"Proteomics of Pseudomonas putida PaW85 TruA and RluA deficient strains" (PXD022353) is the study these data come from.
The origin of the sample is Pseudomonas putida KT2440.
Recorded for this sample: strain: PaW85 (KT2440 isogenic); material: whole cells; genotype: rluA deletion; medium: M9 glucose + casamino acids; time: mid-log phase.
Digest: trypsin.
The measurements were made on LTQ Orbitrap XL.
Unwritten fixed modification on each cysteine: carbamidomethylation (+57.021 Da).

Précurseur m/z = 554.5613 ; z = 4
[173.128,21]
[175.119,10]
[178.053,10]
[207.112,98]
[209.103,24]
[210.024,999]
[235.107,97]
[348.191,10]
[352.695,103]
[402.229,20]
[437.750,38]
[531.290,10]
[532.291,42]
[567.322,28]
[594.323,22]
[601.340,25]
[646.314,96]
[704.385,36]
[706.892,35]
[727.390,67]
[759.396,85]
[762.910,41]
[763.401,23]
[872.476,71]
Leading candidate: RPLAEHVAIEAAVEKLQNAR, very likely
Mods: none; Monoisotopic mass: 2214.2233 Da; Precursor error: -3.2 ppm; Matched intensity: 16%; Cleavages seen: 7 of 19; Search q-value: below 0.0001; Species: Pseudomonas putida; Measured neutral mass: 2214.216 Da
Peak assignments:
352.695,b6++
437.750,b8++
704.385,b6
706.892,y13++
567.322,b5
601.340,y5
594.323,b11++
402.229,b7++
175.119,y1